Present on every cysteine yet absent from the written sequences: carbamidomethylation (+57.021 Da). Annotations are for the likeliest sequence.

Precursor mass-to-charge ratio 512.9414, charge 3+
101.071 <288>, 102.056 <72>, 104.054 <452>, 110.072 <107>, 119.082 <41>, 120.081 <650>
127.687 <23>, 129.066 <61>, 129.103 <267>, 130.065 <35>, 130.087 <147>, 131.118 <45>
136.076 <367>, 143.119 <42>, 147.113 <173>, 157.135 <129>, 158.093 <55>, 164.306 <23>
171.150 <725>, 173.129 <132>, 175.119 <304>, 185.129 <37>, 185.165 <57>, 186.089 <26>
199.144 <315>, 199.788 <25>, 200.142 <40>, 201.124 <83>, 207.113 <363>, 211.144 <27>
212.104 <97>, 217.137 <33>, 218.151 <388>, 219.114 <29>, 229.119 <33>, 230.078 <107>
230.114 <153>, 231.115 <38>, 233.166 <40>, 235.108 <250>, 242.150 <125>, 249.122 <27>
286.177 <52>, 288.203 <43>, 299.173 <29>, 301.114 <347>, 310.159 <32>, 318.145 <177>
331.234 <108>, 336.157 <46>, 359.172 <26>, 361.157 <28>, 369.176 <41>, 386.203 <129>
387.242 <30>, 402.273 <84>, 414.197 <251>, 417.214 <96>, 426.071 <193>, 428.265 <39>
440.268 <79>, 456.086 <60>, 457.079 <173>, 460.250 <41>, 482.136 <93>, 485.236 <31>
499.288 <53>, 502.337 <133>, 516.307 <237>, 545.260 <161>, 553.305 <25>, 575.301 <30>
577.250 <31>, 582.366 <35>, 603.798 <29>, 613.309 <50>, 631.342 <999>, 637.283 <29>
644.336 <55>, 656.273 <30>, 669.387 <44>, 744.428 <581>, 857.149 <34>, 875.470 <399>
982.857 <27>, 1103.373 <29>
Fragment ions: 631.342 y_6; 171.150 a_2; 120.081 imm(F); 744.428 y_7; 104.054 imm(M); 875.470 y_8; 218.151 y_2; 207.113 int. SF-CO; 301.114 int. DNA; 199.144 b_2; 101.071 imm(Q); 129.103 y_1-H2O; 414.197 int. IDNA; 235.108 int. SF; 318.145 int. SFT-H2O; 147.113 y_1; 230.114 int. TQ; 130.087 y_1-NH3; 157.135 int. AI-CO; 331.234 y_3; 230.078 int. DN; 212.104 int. TQ-H2O; 402.273 y_4; 201.124 y_2-NH3; 158.093 int. NA-CO; 644.336 b_6-H2O; 499.288 y_5-NH3; 286.177 b_3; 336.157 int. SFT; 200.142 y_2-H2O; 231.115 int. FT-H2O; 185.129 int. AI; 229.119 int. ID; 299.173 int. NAI; 361.157 int. TQM; 249.122 int. FT; 186.089 int. NA
Sequence: VVSFTQMIDNAIAK
Confidence in the match: confident, 99%
Molecular formula: C68H113N17O21S; Calculated mass: 1535.8018 Da; Mass error: +0.4 ppm; Bonds covered: 9 of 13; Order not shown by the fragments: F4-Q6, D9-N10

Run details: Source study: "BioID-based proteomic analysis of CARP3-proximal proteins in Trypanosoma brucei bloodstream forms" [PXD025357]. Sample: Trypanosoma brucei. Protease for the digest: trypsin. Spectra from Q Exactive. The peak lists were processed by MaxQuant, which moves fragments of known charge to their 1+ m/z.